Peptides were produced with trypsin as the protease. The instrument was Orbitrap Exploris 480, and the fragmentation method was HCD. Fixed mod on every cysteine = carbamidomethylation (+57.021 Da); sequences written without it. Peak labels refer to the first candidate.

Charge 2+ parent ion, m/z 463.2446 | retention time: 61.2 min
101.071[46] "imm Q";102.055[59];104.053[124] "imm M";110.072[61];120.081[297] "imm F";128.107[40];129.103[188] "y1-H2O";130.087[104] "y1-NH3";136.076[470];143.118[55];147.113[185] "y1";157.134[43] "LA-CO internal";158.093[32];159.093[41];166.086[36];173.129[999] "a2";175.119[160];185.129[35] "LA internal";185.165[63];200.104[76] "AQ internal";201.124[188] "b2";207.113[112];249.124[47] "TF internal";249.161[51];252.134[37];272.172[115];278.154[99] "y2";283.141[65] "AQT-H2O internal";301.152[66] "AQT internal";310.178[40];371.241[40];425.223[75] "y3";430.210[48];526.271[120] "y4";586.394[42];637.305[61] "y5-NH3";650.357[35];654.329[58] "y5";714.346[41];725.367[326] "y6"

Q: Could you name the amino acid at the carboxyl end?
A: Lysine, written K.

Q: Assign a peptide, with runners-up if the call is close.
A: SLAQTFMK [confident, 99%]

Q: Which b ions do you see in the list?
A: b2.

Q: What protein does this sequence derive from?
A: Nucleolin 1 (A0A8R2R3I2), residues 25 to 32; it is shared, with other genes numbering 1.

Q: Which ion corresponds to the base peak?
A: m/z 173.129 is due to a2, that is, the first 2 residues (SL), charge 1+, minus CO.

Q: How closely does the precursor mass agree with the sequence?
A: Calculation gives m/z 463.2442, hence an error of +0.8 ppm.